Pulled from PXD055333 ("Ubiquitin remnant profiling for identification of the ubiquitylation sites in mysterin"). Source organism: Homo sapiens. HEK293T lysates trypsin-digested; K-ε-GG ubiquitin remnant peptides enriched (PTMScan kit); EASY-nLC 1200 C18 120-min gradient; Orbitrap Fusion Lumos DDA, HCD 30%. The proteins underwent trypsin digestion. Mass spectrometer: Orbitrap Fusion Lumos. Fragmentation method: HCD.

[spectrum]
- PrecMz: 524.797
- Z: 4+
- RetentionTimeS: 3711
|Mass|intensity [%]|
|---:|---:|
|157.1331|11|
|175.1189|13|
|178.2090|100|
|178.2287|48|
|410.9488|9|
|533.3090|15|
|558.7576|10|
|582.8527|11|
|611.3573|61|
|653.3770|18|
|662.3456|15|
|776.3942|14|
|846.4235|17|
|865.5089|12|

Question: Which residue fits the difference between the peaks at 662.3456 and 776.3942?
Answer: A residue mass of 114.0429, that of asparagine (N), matches the observed gap of 114.0486.

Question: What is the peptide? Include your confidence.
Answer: KLQEYNVGGK(+114.04)VIHLVER
How sure: 99%

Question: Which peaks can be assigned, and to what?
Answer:
175.1189	y1
533.3090	y13 3+
582.8527	y9 2+
611.3573	y10 2+
653.3770	y5
662.3456	b5
776.3942	b6
865.5089	y7

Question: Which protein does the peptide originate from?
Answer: Large proline-rich protein BAG6 (BAG6, P46379), residues 71 to 87.

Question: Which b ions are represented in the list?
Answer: b5 and b6.

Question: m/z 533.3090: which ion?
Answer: The ion y13 3+ gives the peak at m/z 533.3090; it corresponds to the last 13 residues (YNVGGKVIHLVER), charge 3+.